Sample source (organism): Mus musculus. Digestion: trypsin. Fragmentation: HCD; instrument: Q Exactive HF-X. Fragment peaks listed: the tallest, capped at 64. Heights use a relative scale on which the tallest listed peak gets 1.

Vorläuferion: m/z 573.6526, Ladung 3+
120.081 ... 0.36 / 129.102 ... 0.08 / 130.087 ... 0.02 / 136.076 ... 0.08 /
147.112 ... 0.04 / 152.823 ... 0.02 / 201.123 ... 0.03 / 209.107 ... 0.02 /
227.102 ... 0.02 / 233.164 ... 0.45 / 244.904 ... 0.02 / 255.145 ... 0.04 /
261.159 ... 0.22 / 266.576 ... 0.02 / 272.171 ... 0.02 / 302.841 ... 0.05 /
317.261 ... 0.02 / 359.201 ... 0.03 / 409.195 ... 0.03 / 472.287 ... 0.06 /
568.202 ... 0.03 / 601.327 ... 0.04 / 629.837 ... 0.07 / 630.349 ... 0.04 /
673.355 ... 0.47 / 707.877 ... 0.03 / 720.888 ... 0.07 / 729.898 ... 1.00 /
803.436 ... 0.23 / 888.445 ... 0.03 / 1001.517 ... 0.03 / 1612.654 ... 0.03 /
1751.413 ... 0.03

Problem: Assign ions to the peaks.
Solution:
120.08,immonium F
201.12,int. IS
233.16,a2
255.15,y2-17
261.16,b2
272.17,y2
359.20,y3
472.29,y4
601.33,y5
629.84,y11^2
673.36,y12^2
720.89,y13-18^2
729.90,y13^2
803.44,y14^2
888.45,y8
1001.52,y9

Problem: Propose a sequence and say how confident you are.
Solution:
- LFISTRLGTEEISPR (99%)